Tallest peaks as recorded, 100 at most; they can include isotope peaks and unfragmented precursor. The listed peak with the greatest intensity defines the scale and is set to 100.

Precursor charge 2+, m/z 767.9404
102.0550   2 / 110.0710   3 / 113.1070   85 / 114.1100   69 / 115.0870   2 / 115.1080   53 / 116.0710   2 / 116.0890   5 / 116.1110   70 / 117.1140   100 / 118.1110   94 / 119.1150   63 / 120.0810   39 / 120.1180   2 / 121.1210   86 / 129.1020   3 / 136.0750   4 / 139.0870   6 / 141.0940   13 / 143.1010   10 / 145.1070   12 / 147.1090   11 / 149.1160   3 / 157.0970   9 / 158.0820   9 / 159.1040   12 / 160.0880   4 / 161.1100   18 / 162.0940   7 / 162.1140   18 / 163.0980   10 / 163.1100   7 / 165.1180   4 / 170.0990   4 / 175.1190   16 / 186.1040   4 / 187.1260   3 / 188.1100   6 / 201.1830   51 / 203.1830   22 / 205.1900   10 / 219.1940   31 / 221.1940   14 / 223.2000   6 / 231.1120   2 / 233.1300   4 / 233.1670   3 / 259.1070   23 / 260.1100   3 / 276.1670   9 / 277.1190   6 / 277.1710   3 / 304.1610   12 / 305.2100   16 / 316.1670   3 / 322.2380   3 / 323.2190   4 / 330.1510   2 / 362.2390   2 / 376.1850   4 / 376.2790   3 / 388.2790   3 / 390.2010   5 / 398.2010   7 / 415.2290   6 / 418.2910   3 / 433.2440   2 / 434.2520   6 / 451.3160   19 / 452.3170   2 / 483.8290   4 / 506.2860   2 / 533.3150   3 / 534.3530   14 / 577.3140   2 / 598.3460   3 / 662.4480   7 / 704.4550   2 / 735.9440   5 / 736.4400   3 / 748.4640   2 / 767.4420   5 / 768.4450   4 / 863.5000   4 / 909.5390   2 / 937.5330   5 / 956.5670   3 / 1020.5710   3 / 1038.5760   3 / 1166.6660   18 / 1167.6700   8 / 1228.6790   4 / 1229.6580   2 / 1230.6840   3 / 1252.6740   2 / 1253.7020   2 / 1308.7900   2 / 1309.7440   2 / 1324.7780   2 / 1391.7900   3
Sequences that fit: {"(ac)-SFIDK(itraq8)M(ox)K(itraq8)": 0.90}
Formula: C55[13C]14H115N15[15N]2O19S
Monoisotopic mass: 1533.8686 Da
Mass error: -1.5 ppm
Explained intensity: 57%
Backbone bonds with an ion: 4 of 6
From protein: Uncharacterized protein (PTTT1_LOCUS34871, A0A8J9S9F2)
Protein's organism: Phaeodactylum tricornutum
Order not shown by the fragments: S1-F2, D4-K5
Ions assigned: a1 102.0550 | tag reporter 113.1070 | tag reporter 114.1100 | tag reporter 115.1080 | tag reporter 116.1110 | tag reporter 117.1140 | tag reporter 118.1110 | tag reporter 119.1150 | tag reporter 120.1180 | tag reporter 121.1210 | b2-H2O 259.1070 | b2-H2O 13C 260.1100 | b2 277.1190 | cleaved tag 305.2100 | b3 390.2010 | y1 451.3160 | y1 13C 452.3170 | y2-CH4SO 534.3530 | y2 598.3460 | prec-CH4SO++ 735.9440 | prec-CH4SO++ 13C 736.4400 | a5 909.5390 | b5 937.5330 | b6-CH4SO 1020.5710

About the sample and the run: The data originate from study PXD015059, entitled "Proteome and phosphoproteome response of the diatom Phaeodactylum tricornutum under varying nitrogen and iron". Species sampled: Phaeodactylum tricornutum. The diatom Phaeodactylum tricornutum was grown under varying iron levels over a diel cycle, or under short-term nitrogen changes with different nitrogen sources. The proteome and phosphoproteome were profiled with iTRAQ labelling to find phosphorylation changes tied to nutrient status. Recorded for this sample: material: cells. Cleaved with trypsin. Instrument: LTQ Orbitrap Velos.